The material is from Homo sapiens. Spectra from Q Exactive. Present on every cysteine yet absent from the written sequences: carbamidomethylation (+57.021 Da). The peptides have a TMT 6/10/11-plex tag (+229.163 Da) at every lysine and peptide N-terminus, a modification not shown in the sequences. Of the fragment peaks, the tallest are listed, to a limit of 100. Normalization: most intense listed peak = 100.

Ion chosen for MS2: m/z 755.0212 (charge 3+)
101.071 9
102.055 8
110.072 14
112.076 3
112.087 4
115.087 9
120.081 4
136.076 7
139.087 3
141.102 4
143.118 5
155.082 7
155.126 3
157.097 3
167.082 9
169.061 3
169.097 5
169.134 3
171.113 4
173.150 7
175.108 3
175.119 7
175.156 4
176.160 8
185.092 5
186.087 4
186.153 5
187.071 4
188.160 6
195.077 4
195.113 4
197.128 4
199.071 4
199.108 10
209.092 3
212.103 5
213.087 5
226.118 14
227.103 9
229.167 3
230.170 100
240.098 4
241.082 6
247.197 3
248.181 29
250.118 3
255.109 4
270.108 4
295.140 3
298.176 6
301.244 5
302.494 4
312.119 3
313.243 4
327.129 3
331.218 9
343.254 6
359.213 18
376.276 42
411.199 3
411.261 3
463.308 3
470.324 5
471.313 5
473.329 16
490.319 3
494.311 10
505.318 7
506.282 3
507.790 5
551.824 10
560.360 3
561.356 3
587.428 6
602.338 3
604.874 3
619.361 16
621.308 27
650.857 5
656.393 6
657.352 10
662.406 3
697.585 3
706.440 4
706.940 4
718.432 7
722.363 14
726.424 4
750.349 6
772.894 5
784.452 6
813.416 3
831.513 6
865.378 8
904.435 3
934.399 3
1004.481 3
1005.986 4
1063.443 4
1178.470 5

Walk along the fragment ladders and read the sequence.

With m/z 755.0212 and charge 3+, the precursor has a neutral mass of 2262.042 Da.

y series (read from the C-terminus; start 19.018, water plus a proton):
y1 376.276: +357.258 = K(+229.16)
y2 505.318: +129.042 = E
y3 619.361: +114.043 = N
y4 718.432: +99.071 = V
y5 831.513: +113.081 = L/I
Last y ion to MH+: 1431.54 = an unassigned stretch

Series: b; read from: N-terminus; start: a proton (1.007):
b1 359.213: +358.206 = E with the terminal +229.16
b2 506.282: +147.069 = F
b3 621.308: +115.026 = D
b4 750.349: +129.041 = E
b5 865.378: +115.029 = D

Joining the ladders at b 865.378 and y 831.513: 567.17 = an unassigned stretch

The steps fix EFDED(567.17 Da)LVNEK, where a mass stands for residues that they leave open. Each L may be isoleucine.

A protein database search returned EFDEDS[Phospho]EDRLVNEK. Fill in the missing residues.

- S[Phospho]EDR: calculated 567.169, observed 567.17
Whole peptide: calculated 2262.046 Da, measured 2262.042.

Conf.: 0.99
Fragment ions: E immonium = 102.055 | R-NH3 immonium = 112.087 | F immonium = 120.081 | cleaved tag = 230.170 | a1 = 331.218 | b1 = 359.213 | y1 = 376.276 | y6^2 = 494.311 | y2 = 505.318 | b2 = 506.282 | y7^2 = 551.824 | y3-NH3 = 602.338 | y3 = 619.361 | b3 = 621.308 | y9-H3PO4^2 = 650.857 | y4 = 718.432 | prec-H3PO4^3 = 722.363 | b4 = 750.349 | y11-H3PO4^2 = 772.894 | y5 = 831.513 | b5 = 865.378 | b6-H3PO4 = 934.399 | b7-H3PO4 = 1063.443 | b8-H3PO4 = 1178.470